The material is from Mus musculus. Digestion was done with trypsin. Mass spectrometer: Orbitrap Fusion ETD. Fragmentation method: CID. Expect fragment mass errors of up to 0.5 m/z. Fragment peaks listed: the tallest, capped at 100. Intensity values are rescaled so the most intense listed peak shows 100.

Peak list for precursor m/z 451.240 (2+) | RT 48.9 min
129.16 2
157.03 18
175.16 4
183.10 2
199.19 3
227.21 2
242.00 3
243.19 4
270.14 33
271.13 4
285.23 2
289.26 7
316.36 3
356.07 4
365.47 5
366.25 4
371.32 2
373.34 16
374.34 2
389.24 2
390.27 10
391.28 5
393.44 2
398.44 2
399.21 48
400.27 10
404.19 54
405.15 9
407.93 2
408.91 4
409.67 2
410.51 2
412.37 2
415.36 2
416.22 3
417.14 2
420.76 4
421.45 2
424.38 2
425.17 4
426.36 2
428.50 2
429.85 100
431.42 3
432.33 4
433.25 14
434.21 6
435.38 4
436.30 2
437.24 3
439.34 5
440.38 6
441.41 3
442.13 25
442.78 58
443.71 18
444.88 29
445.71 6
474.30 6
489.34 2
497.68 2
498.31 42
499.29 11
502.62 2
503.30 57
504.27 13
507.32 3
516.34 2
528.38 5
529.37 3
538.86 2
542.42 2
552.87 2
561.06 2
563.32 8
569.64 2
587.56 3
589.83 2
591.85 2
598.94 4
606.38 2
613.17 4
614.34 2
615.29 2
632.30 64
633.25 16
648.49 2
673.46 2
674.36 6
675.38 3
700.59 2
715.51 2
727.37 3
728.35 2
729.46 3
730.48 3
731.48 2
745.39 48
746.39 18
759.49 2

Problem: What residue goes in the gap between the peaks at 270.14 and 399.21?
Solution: Delta = 129.07; match: glutamate (E) (residue mass 129.04).

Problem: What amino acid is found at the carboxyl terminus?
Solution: It is arginine (R).

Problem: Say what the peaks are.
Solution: 129.16 (a1+), 157.03 (b1+), 175.16 (y1+), 270.14 (b2+), 289.26 (y2+), 371.32 (a3+), 373.34 (y6++), 399.21 (b3+), 400.27 (b3+ isotope), 404.19 (y3+), 405.15 (y3+ isotope), 442.13 (prec-H2O++), 498.31 (b4+), 499.29 (b4+ isotope), 503.30 (y4+), 504.27 (y4+ isotope), 632.30 (y5+), 633.25 (y5+ isotope), 745.39 (y6+), 746.39 (y6+ isotope)

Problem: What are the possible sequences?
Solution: [+43.0058]-LLEVDNR
P(correct): 0.90
Other possibilities: none in contention

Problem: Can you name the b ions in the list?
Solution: b1, b2, b3 and b4.